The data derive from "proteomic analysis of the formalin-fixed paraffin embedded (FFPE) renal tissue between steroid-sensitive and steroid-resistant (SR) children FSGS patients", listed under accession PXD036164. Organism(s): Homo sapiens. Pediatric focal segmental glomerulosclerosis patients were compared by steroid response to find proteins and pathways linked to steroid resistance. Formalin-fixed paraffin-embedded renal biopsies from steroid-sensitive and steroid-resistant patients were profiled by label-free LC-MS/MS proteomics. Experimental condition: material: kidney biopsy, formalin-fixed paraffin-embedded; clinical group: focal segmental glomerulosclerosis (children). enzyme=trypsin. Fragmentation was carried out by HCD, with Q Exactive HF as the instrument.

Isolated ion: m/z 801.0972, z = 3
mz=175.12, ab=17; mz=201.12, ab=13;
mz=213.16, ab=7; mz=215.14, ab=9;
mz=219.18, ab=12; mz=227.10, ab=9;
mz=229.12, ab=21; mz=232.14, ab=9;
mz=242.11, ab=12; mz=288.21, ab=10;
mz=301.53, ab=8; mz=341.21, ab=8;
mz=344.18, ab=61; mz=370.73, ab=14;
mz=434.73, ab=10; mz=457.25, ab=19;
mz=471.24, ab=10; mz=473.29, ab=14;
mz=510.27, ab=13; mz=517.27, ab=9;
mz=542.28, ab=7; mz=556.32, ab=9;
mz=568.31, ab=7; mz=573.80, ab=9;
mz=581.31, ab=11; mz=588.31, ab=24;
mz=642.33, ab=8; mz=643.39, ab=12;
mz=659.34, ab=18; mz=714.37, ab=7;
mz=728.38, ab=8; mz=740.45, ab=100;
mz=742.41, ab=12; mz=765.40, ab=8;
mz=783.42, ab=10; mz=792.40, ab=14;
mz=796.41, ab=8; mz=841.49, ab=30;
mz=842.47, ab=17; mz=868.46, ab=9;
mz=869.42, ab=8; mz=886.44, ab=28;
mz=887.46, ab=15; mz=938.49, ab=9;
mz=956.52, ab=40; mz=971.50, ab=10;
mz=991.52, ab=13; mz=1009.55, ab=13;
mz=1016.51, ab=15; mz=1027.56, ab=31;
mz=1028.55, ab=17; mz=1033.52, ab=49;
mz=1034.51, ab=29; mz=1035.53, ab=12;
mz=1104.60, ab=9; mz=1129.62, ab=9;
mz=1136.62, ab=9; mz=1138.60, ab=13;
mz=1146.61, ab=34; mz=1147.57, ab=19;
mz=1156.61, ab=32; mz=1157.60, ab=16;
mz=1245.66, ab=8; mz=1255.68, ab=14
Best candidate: [+27.9949]-APANKAFTGFIVEADTPGIQIGR (prob. 0.80); APANK[+27.9949]AFTGFIVEADTPGIQIGR (prob. 0.05); anything else (prob. 0.15)
These differ only in where the modification sits.
From protein: Medium-chain specific acyl-CoA dehydrogenase, mitochondrial (ACADM, P11310)
Protein positions: 213-235
Peak identities (first sequence):
y1 175.12
int(VE-CO) 201.12
int(IV) 213.16
int(VE) 229.12
y2 232.14
y7^2 370.73
b9-H2O^2 434.73
y4 473.29
b5 510.27
b10^2 517.27
b11^2 573.80
b6 581.31
y6 643.39
b14-H2O^2 714.37
b7 728.38
y7 740.45
y8 841.49
b9-NH3 869.42
b9 886.44
y9 956.52
y10-H2O 1009.55
b10-NH3 1016.51
y10 1027.56
b10 1033.52
y11-H2O 1138.60
b11 1146.61
y11 1156.61
b12 1245.66
y12 1255.68